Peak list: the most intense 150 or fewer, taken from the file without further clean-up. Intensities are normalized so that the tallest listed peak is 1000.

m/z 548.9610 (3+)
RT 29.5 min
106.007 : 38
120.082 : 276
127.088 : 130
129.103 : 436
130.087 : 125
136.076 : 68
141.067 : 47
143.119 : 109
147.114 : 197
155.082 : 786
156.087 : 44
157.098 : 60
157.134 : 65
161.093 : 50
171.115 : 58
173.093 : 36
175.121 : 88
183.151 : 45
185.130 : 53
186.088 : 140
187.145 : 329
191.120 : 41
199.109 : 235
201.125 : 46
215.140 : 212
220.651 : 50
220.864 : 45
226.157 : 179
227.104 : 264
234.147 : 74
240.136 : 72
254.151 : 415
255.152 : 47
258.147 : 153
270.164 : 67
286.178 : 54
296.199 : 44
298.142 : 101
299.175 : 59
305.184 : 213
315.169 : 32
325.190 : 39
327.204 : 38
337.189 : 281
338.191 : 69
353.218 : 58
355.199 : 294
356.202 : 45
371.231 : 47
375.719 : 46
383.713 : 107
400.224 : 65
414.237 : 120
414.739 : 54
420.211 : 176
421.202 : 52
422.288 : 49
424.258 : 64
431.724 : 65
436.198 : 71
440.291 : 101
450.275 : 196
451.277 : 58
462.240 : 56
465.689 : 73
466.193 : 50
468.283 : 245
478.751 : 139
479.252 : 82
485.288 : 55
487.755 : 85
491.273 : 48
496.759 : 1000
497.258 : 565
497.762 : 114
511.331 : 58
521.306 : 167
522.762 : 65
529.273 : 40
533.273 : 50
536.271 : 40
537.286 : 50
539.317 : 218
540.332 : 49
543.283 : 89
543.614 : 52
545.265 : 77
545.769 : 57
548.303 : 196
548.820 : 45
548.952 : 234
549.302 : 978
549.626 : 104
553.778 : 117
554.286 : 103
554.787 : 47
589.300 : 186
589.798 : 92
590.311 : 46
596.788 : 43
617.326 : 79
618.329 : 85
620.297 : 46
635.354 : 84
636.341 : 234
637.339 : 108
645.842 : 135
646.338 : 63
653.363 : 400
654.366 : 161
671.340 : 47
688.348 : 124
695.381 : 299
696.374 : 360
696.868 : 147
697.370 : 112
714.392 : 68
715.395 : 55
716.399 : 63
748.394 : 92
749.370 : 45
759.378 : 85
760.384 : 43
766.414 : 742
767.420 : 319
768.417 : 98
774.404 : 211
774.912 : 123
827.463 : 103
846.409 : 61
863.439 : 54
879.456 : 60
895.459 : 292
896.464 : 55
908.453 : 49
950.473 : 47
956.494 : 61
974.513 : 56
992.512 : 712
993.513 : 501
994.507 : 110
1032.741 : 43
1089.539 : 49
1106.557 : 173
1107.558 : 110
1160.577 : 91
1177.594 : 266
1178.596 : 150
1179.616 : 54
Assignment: PGVTIANPEAFKDASK
Assignment confidence: 99%
PTMs: none; Molecular formula: C73H117N19O24; Monoisotopic mass: 1643.8519 Da; Precursor error: +5.6 ppm; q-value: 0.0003; Measured neutral mass: 1643.861 Da; Specificity: one end was not made by the enzyme; Order taken from the database: F11-K12
Fragment matches: 147.11 -> y1+ | 234.15 -> y2+ | 305.18 -> y3+ | 420.21 -> y4+ | 695.38 -> y6+ | 766.41 -> y7+ | 383.71 -> y7++ | 895.46 -> y8+ | 992.51 -> y9+ | 496.76 -> y9++ | 1106.56 -> y10+ | 553.78 -> y10++ | 1177.59 -> y11+ | 589.30 -> y11++ | 645.84 -> y12++ | 696.37 -> y13++ | 774.40 -> y15++ | 155.08 -> b2+ | 254.15 -> b3+ | 355.20 -> b4+ | 468.28 -> b5+ | 539.32 -> b6+ | 653.36 -> b7+ | 879.46 -> b9+ | 129.10 -> y1-H2O+ | 130.09 -> y1-NH3+ | 748.39 -> y7-H2O+ | 974.51 -> y9-H2O+ | 487.76 -> y9-H2O++ | 1089.54 -> y10-NH3+ | 545.27 -> y10-NH3++ | 1160.58 -> y11-NH3+ | 337.19 -> b4-H2O+ | 450.28 -> b5-H2O+ | 521.31 -> b6-H2O+ | 635.35 -> b7-H2O+ | 636.34 -> b7-NH3+ | 127.09 -> a2+ | 226.16 -> a3+ | 327.20 -> a4+ | 440.29 -> a5+ | 543.28 -> precursor-NH3+++ | 157.10 -> internal GV | 157.13 -> internal IA-CO | 185.13 -> internal IA | 186.09 -> internal AN | 187.15 -> internal TI-CO | 199.11 -> internal PE-CO | 201.13 -> internal VT | 215.14 -> internal TI | 227.10 -> internal PE | 240.14 -> internal GVT-H2O | 258.15 -> internal GVT | 286.18 -> internal TIA | 298.14 -> internal PEA | 299.18 -> internal IAN | 315.17 -> internal KDA | 371.23 -> internal GVTI | 400.22 -> internal TIAN | 462.24 -> internal AFKD | 120.08 -> Imm-F | 156.09 -> b2+ M+1 | 255.15 -> b3+ M+1 | 338.19 -> b4-H2O+ M+1 | 356.20 -> b4+ M+1 | 451.28 -> b5-H2O+ M+1 | 497.26 -> y9++ M+1 | 497.76 -> y9++ M+2 | 543.61 -> precursor-NH3+++ M+1 | 545.77 -> y10-NH3++ M+1 | 589.80 -> y11++ M+1 | 637.34 -> b7-NH3+ M+1 | 646.34 -> y12++ M+1 | 654.37 -> b7+ M+1 | 767.42 -> y7+ M+1 | 768.42 -> y7+ M+2 | 774.91 -> y15++ M+1 | 896.46 -> y8+ M+1 | 993.51 -> y9+ M+1 | 1107.56 -> y10+ M+1 | 1178.60 -> y11+ M+1

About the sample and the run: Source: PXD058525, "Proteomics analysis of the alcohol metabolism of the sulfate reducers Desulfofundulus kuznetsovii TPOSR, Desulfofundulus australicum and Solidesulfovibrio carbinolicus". Sample conditions: material: cells; genotype: wild type; treatment: electron donor: methanol; dose: 20 mM; medium: sulfate basal medium with cobalt and vitamin B12; time: mid-exponential phase. The proteins had been digested by trypsin. The spectra come from Orbitrap Exploris 480, and fragmentation was by HCD.